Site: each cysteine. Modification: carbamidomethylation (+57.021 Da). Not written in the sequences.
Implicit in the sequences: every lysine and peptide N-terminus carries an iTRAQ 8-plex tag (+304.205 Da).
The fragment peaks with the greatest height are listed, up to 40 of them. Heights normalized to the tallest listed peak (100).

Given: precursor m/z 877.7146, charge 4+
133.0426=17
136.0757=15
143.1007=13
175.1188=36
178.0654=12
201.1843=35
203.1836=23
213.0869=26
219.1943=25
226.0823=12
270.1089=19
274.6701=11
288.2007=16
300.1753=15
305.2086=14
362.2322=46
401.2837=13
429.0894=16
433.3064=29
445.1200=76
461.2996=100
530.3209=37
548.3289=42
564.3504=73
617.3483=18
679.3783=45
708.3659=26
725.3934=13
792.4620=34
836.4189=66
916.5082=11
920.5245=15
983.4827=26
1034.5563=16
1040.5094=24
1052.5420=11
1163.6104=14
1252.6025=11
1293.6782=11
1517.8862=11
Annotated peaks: 133.0426 = imm. C(cam) | 136.0757 = imm. Y | 175.1188 = y1 | 213.0869 = internal PD | 270.1089 = internal GPD | 288.2007 = y2 | 305.2086 = cleaved tag | 362.2322 = b1 | 401.2837 = y3 | 433.3064 = a2 | 461.2996 = b2 | 530.3209 = b3-18 | 548.3289 = b3 | 564.3504 = y4 | 679.3783 = y5 | 708.3659 = b4 | 792.4620 = y6 | 836.4189 = b5 | 920.5245 = y7 | 983.4827 = b6 | 1034.5563 = y8 | 1040.5094 = b7 | 1163.6104 = y9 | 1252.6025 = b9
Possible sequences:
1) GVSCQFGPDVTKAFLEENQLDYIIR	99%
Monoisotopic mass: 3506.8329 Da
Precursor mass error: -1.0 ppm
Measured neutral mass: 3506.829 Da
Stretches of unproven order: P8-D9, V10-E16

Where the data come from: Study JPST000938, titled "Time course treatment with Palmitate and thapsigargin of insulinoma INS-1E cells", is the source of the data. The sample under study is from Rattus rattus. Experimental condition: material: INS-1E insulinoma cells; strain: INS-1E. Peptides were produced with trypsin as the protease. Setup: LTQ Orbitrap Velos, HCD.